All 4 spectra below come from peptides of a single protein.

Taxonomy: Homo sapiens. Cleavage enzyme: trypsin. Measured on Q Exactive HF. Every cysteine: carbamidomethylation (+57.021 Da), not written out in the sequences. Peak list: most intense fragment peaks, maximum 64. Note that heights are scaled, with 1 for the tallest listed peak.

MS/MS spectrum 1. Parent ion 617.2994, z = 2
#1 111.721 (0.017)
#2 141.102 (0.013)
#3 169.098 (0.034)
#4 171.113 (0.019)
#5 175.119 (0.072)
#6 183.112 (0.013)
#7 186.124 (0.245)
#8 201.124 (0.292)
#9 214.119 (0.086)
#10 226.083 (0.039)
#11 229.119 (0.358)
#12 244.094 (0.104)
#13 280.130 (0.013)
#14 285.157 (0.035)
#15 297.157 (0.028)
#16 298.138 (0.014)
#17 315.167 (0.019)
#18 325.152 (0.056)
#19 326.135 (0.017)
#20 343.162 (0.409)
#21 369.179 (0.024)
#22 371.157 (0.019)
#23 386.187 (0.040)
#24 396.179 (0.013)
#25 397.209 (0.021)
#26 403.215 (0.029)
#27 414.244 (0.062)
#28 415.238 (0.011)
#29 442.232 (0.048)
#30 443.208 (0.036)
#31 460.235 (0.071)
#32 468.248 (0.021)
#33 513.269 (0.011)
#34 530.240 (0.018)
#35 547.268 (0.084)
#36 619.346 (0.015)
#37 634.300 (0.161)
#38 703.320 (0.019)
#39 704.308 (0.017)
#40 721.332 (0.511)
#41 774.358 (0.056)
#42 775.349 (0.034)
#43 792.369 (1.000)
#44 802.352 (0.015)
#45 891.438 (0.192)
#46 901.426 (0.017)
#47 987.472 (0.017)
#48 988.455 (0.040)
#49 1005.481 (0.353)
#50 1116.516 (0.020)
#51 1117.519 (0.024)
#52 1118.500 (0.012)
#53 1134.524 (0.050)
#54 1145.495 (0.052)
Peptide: VENVASSSGPMR
Probability: 0.99
Annotation: 171.113 is VA internal, 175.119 is y1, 186.124 is NV-CO internal, 201.124 is a2, 214.119 is NV internal, 226.083 is EN-H2O internal, 229.119 is b2, 244.094 is EN internal, 285.157 is NVA internal, 315.167 is a3, 325.152 is b3-H2O, 326.135 is b3-NH3, 343.162 is b3, 386.187 is y3-NH3, 403.215 is y3, 442.232 is b4, 443.208 is y4-NH3, 460.235 is y4, 513.269 is b5, 530.240 is y5-NH3, 547.268 is y5, 634.300 is y6, 703.320 is y7-H2O, 704.308 is y7-NH3, 721.332 is y7, 774.358 is b8, 775.349 is y8-NH3, 792.369 is y8, 891.438 is y9, 987.472 is y10-H2O, 988.455 is y10-NH3, 1005.481 is y10, 1116.516 is y11-H2O, 1117.519 is y11-H2O M+1, 1134.524 is y11

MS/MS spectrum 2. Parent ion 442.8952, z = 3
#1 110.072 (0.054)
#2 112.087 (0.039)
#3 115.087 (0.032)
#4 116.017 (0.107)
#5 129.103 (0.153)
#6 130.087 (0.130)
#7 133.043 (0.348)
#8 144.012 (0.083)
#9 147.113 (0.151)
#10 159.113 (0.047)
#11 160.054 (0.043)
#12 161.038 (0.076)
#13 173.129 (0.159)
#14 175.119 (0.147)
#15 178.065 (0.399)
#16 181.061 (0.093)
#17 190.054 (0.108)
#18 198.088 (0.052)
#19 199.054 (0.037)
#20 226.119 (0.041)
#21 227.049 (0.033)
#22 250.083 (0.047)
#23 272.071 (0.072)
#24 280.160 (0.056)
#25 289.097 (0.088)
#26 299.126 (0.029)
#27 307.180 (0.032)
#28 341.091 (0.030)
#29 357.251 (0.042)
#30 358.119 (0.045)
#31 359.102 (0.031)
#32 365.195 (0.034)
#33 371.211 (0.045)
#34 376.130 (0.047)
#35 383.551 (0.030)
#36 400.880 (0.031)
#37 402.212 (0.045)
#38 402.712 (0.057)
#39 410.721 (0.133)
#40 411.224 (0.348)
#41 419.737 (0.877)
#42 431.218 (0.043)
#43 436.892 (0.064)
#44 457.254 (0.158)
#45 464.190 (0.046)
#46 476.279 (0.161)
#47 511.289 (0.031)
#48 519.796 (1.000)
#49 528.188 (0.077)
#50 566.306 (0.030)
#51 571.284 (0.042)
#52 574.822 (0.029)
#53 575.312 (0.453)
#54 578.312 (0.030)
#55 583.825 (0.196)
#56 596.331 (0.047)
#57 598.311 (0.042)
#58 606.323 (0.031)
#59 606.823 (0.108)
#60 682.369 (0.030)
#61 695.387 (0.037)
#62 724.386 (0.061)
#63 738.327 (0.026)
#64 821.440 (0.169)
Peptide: CQSLPQRPNAR
Probability: 0.99
Annotation: 112.087 is R-NH3 immonium, 133.043 is a1, 175.119 is y1, 226.119 is PQ internal, 272.071 is b2-NH3, 289.097 is b2, 307.180 is y5++, 358.119 is b3-H2O, 359.102 is b3-NH3, 371.211 is y6++, 376.130 is b3, 411.224 is y7-NH3++, 419.737 is y7++, 436.892 is prec-H2O+++, 457.254 is y4, 476.279 is y8++, 519.796 is y9++, 574.822 is y10-H2O++, 575.312 is y10-NH3++, 583.825 is y10++, 596.331 is y5-NH3, 724.386 is y6-NH3, 821.440 is y7-NH3

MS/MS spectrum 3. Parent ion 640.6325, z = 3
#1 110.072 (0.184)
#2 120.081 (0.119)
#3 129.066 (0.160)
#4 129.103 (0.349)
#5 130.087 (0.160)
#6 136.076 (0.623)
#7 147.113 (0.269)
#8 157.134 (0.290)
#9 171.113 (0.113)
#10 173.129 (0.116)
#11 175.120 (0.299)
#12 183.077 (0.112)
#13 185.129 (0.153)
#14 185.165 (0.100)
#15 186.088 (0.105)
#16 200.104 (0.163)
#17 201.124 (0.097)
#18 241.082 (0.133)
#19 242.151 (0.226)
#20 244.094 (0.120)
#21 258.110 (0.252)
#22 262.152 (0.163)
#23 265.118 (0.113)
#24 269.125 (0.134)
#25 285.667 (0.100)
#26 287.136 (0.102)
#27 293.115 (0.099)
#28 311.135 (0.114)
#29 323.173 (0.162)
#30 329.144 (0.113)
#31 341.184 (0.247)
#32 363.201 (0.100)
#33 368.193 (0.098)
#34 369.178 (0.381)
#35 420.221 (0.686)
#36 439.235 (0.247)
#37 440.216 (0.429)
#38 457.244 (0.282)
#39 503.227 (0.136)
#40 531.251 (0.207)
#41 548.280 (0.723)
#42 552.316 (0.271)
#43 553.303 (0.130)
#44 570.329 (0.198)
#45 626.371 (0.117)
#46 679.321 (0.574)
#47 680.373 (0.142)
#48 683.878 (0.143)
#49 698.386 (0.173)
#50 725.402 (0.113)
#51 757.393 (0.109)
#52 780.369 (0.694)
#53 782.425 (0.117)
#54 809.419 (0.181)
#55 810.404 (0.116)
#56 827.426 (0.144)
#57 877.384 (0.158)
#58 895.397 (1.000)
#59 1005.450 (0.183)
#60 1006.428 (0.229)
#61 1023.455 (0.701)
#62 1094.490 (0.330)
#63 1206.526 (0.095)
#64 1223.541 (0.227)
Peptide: [Gln->pyro-Glu]-QGTVALQEAQDTM[Oxidation]QGTSR
Probability: 0.99
Annotation: 175.120 is y1, 262.152 is y2, 269.125 is QGT-H2O internal, 287.136 is QGT internal, 341.184 is a4, 363.201 is y3, 369.178 is b4, 420.221 is y4, 440.216 is b5, 531.251 is y5-NH3, 548.280 is y5, 553.303 is b6, 810.404 is b8

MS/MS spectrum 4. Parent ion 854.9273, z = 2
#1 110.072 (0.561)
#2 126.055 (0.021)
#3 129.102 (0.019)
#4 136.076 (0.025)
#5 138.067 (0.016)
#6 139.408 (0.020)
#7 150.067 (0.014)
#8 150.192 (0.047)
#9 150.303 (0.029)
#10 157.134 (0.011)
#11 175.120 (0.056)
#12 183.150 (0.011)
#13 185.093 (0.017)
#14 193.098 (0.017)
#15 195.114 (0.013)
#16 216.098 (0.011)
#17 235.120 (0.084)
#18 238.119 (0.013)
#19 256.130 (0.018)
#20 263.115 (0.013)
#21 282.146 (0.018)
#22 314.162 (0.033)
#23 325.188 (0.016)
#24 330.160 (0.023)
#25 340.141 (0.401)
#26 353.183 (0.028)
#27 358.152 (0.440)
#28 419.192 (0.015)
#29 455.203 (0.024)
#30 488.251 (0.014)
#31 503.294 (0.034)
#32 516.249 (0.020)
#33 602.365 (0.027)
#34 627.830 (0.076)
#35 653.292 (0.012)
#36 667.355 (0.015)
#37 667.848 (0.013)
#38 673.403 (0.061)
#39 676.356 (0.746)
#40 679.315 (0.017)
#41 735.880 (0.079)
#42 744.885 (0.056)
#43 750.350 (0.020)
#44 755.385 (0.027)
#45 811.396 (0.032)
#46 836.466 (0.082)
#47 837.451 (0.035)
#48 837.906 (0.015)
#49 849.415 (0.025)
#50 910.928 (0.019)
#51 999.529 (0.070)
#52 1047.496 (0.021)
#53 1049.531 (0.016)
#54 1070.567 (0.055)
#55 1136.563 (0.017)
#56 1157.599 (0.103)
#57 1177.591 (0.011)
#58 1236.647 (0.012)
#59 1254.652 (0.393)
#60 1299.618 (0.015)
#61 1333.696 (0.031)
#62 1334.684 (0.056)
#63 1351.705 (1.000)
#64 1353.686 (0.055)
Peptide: GYHPPSAYYAVSQLR
Probability: 0.99
Annotation: 110.072 is H immonium, 136.076 is Y immonium, 175.120 is y1, 185.093 is PS internal, 193.098 is a2, 195.114 is PP internal, 216.098 is SQ internal, 235.120 is HP internal, 238.119 is PSA-H2O internal, 256.130 is PSA internal, 282.146 is PPS internal, 330.160 is a3, 340.141 is b3-H2O, 353.183 is PPSA internal, 358.152 is b3, 419.192 is PSAY internal, 455.203 is b4, 503.294 is y4, 516.249 is PPSAY internal, 602.365 is y5, 627.830 is y11++, 653.292 is PSAYYA internal, 667.355 is y12-H2O++, 667.848 is y12-NH3++, 673.403 is y6, 676.356 is y12++, 679.315 is PPSAYY internal, 735.880 is y13-H2O++, 744.885 is y13++, 836.466 is y7, 999.529 is y8, 1070.567 is y9, 1157.599 is y10, 1236.647 is y11-H2O, 1254.652 is y11, 1333.696 is y12-H2O, 1334.684 is y12-NH3, 1351.705 is y12

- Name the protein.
  Laminin subunit beta-3 (LAMB3, Q13751).

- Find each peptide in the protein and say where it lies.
  VENVASSSGPMR (82-93), CQSLPQRPNAR (173-183), GYHPPSAYYAVSQLR (231-245), QGTVALQEAQDTMQGTSR (989-1006).

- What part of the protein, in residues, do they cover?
  Covered residues: 56/1172 (5%).